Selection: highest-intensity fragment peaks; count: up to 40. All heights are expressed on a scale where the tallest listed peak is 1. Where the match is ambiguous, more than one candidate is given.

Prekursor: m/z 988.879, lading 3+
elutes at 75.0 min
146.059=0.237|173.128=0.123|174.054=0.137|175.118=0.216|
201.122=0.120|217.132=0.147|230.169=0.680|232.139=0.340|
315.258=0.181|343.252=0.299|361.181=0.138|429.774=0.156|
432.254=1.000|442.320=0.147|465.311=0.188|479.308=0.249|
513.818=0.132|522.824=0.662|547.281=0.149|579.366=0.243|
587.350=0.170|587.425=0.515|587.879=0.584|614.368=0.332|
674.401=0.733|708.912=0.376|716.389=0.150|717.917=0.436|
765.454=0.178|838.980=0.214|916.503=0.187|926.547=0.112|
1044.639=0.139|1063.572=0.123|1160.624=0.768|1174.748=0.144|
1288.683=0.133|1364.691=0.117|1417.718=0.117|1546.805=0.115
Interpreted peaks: 175.118 y1+; 232.139 y2+; 361.181 y3+; 587.350 y5+; 716.389 y6+; 916.503 y8+; 1063.572 y9+; 1160.624 y10+; 1288.683 y11+; 1417.718 y12+; 587.425 b1+; 429.774 b4++; 479.308 b5++; 1044.639 b6+; 522.824 b6++; 579.366 b7++; 674.401 b8++; 717.917 b9++; 838.980 b11++; 513.818 b6-H2O++; 708.912 b9-H2O++; 765.454 b10-H2O++; 173.128 int(SL-CO); 201.122 int(SL); 230.169 tag ion
First choice: [TMT6plex]-K[TMT6plex]PSSVSLW[Trp->Kynurenin]SLEQPFSIELIEGR
Confidence: 90%
Next best: none in contention
Modifications: a TMT 6/10/11-plex tag on the N-terminus, a TMT 6/10/11-plex tag on K1 and oxidation to kynurenine on W8; Calculated monoisotopic mass: 2963.6374 Da; Intensity explained: 65%; Bonds covered: 17 of 21; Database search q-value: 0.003

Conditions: Sample species: Mus musculus. Conditions of this sample: material: CD4+ T cell blasts; extract: streptavidin affinity purification; mixed: p110δ-AviTag vs control pull-down, unstimulated vs TCR-stimulated. Proteolysis: trypsin. MS/MS on Q Exactive Plus, fragmentation by HCD.